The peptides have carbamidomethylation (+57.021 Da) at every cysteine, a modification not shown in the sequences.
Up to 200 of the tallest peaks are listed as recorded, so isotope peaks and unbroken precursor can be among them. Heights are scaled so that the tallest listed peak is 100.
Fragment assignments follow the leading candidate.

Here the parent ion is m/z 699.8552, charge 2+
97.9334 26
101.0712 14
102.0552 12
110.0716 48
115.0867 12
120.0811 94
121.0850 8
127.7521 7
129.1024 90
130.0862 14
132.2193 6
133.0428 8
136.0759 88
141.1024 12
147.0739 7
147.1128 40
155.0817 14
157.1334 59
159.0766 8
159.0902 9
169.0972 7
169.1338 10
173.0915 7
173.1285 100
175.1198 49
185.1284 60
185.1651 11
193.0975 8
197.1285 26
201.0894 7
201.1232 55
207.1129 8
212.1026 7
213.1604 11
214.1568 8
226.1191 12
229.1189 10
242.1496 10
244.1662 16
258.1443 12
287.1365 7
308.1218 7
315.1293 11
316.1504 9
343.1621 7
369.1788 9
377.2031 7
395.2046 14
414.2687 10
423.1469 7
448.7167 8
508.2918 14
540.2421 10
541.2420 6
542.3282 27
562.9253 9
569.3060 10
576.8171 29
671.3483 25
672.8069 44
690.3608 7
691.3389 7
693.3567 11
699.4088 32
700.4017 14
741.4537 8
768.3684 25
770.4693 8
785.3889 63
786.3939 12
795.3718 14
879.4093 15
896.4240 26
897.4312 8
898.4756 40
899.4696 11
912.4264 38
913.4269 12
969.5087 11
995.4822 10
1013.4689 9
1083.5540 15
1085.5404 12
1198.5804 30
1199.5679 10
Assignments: 175.12 [y1+], 395.20 [y3+], 508.29 [y4+], 671.35 [y5+], 785.39 [y6+], 898.48 [y7+], 969.51 [y8+], 1083.55 [y9+], 1198.58 [y10+], 201.12 [b2+], 316.15 [b3+], 768.37 [y6-NH3+], 173.13 [a2+], 691.34 [precursor-NH3++], 343.16 [internal LDN], 136.08 [Y immonium], 786.39 [y6+ isotope]
Match: SLDNALNYLGYR [0.99]
Calculated mass: 1397.6939 Da
Precursor error: +1.4 ppm
Backbone bonds with an ion: 9 of 11
Order taken from the database: S1-L2, G10-Y11

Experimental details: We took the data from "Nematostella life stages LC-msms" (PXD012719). The biological material was derived from Nematostella vectensis. Proteolysis was carried out with trypsin. Measured on Q Exactive (HCD).